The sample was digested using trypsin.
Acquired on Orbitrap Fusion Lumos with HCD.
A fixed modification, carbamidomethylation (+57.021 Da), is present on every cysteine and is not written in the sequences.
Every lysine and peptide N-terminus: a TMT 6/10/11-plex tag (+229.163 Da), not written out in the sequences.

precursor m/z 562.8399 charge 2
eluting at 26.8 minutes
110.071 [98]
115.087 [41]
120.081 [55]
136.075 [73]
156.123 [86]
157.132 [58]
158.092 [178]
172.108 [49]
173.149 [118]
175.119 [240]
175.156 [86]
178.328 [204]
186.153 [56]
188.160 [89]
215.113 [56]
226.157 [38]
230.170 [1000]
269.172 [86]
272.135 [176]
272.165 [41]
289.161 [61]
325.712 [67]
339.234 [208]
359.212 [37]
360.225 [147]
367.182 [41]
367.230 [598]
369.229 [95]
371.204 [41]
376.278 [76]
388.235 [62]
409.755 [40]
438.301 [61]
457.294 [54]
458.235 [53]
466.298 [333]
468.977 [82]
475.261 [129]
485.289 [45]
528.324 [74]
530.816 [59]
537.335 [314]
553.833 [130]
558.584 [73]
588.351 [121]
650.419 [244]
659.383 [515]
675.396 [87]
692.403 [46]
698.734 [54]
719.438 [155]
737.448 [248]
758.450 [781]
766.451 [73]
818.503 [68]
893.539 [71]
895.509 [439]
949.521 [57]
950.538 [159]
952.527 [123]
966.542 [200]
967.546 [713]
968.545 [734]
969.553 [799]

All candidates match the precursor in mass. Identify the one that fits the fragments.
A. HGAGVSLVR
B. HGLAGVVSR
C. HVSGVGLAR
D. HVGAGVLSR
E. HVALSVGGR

The answer is E. Matched fragment ions of the b and y series: 3 for A, 5 for B, 6 for C, 5 for D and 15 for E.

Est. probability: 99%
Interpreted peaks:
* 110.07 = Imm-H
* 158.09 = y1-NH3
* 175.12 = y1
* 215.11 = y2-NH3
* 230.17 = intact tag
* 272.14 = y3-NH3
* 289.16 = y3
* 325.71 = b4^2+
* 339.23 = a1
* 360.23 = b5-H2O^2+
* 367.23 = b1
* 369.23 = b5^2+
* 371.20 = y4-NH3
* 388.24 = y4
* 409.76 = b6-H2O^2+
* 438.30 = a2
* 458.24 = y5-NH3
* 466.30 = b2
* 475.26 = y5
* 537.34 = b3
* 553.83 = precursor-H2O^2+
* 588.35 = y6
* 650.42 = b4
* 659.38 = y7
* 719.44 = b5-H2O
* 737.45 = b5
* 758.45 = y8
* 818.50 = b6-H2O
* 893.54 = b7